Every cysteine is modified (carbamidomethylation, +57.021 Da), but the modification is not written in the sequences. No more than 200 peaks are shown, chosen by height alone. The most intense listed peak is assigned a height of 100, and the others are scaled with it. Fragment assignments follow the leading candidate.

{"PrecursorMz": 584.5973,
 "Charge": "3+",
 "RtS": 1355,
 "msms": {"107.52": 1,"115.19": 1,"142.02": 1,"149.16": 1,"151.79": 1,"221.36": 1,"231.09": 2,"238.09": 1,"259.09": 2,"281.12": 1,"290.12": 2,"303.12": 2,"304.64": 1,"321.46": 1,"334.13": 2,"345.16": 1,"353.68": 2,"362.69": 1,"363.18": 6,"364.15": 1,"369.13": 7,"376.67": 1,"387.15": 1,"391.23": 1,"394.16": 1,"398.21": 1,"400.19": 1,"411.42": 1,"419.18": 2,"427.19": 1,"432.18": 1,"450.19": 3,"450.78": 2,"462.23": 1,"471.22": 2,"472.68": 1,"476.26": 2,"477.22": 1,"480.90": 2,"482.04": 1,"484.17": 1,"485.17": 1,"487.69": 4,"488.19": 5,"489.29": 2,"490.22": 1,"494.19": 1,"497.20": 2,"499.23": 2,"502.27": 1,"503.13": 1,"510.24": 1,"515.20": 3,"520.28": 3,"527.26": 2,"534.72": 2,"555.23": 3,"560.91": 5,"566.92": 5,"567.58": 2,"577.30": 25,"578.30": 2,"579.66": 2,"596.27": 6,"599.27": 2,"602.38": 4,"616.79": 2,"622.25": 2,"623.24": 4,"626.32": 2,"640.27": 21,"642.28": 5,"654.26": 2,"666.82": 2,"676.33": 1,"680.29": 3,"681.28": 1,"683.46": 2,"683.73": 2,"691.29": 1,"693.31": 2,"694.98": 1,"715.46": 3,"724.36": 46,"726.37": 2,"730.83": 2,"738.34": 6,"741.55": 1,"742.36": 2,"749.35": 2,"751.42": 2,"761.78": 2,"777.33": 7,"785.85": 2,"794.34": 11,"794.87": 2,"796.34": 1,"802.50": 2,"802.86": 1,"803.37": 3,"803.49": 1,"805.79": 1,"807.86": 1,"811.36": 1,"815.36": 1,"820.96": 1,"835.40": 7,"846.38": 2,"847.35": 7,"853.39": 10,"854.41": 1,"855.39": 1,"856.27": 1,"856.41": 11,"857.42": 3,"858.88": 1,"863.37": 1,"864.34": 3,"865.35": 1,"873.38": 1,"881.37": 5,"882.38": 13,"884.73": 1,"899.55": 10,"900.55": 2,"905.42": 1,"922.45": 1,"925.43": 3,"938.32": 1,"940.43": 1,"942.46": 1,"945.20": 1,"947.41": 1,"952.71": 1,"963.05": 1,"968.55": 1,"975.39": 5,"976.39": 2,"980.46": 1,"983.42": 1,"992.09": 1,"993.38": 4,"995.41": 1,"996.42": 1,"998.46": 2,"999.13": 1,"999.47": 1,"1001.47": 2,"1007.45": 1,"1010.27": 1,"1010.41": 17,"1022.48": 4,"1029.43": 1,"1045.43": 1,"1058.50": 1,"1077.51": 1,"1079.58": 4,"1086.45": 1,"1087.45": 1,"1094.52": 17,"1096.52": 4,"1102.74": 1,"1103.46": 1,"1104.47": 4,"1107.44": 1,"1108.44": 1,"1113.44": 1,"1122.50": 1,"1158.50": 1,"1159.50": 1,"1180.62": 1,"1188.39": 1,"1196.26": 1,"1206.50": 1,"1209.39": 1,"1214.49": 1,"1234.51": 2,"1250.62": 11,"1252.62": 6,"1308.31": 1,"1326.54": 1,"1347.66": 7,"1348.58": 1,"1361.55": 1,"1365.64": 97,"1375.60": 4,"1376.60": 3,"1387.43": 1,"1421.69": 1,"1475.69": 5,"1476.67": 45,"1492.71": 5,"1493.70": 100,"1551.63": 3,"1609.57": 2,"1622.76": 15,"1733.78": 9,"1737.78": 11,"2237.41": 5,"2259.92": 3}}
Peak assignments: 520.28 y4+, 577.30 y5+ +G, 724.36 y6+ +F, 362.69 y6++, 940.43 y8+ +SE, 499.23 y9++ +G, 1094.52 y10+ +P, 1250.62 y11+ +R, 1365.64 y12+ +D, 1493.70 y13+ +Q, 1622.76 y14+ +E, 259.09 b2+ +EE, 387.15 b3+ +Q, 450.19 b8++, 1361.55 b12+, 681.28 b12++, 502.27 y4-H2O+, 353.68 y6-H2O++, 835.40 y7-H2O+, 922.45 y8-H2O+, 1077.51 y10-NH3+, 616.79 y11-H2O++, 1347.66 y12-H2O+, 1475.69 y13-H2O+, 1476.67 y13-NH3+, 738.34 y13-H2O++, 802.86 y14-H2O++, 803.37 y14-NH3++, 369.13 b3-H2O+, 484.17 b4-H2O+, 640.27 b5-H2O+, 794.34 b7-H2O+, 881.37 b8-H2O+, 882.38 b8-NH3+, 1010.41 b9-H2O+, 1214.49 b11-H2O+, 231.09 a2+, 364.15 internal SEF, 398.21 internal RPGS, 485.17 b4-H2O+ iso1, 578.30 y5+ iso1
Candidate: EEQDRPGSEFGEMIK
ID confidence: 0.99
Next best: none in contention
Modified residues: none
Molecular formula: C73H114N20O28S
Theoretical neutral mass: 1750.7832 Da
Precursor mass error: -7.5 ppm
Share of listed intensity explained: 61%
Backbone bonds with an ion: 12 of 14
Source protein: Uridylate kinase (PDIGIT_LOCUS14908, A0A9W4URJ4)
Location: 59-73
Species: Periconia digitata
Neutral mass: 1750.770 Da
Residues the ladder does not order: M13-K15

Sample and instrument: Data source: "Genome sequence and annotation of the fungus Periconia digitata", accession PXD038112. Species sampled: Periconia digitata. Recorded for this sample: strain: Y3 (CNCM I-4278); material: mycelium. Digest: trypsin. Acquisition instrument: timsTOF Pro.